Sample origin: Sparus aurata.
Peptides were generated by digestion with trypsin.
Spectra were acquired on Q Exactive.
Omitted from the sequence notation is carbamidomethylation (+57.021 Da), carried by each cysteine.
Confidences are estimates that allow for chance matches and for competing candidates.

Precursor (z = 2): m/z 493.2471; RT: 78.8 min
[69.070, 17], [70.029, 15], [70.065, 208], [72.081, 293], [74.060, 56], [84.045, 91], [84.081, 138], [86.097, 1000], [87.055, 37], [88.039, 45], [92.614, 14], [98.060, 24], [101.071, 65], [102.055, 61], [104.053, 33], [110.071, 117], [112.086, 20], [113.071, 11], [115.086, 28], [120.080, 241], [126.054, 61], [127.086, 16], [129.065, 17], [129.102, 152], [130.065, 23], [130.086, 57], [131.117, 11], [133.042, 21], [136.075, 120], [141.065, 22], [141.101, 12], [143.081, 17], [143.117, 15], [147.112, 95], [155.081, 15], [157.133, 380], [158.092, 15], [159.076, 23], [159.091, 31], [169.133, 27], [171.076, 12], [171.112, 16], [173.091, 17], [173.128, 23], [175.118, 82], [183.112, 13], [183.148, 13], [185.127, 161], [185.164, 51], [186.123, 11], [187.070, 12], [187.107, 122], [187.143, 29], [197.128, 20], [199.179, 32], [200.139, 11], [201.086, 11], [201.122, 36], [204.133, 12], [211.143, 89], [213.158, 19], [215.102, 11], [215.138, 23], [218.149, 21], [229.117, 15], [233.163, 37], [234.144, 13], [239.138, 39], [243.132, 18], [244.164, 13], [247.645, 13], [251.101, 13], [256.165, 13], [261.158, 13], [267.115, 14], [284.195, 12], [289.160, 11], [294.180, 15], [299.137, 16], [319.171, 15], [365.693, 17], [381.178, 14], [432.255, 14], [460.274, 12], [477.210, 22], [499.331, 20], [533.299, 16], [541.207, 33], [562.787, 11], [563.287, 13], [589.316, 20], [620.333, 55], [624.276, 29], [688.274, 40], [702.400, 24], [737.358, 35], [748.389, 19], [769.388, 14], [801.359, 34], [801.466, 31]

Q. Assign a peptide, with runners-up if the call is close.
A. AILFCM[Oxidation]SK, confident, 99%

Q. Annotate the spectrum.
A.
86.097	imm(L/I)
157.133	a2
120.080	imm(F)
185.127	b2
129.102	y1-H2O
84.081	imm(K-NH3)
147.112	y1
130.086	y1-NH3
688.274	y5
233.163	int(LF-CO)
737.358	y6-CH4SO
801.359	y6
541.207	y4
104.053	imm(M)
624.276	y5-CH4SO
477.210	y4-CH4SO
133.042	imm(C(cam))
381.178	y3
234.144	y2
261.158	int(LF)

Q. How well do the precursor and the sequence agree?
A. +2.4 ppm, based on a calculated m/z of 493.2459.

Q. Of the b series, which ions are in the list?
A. b2.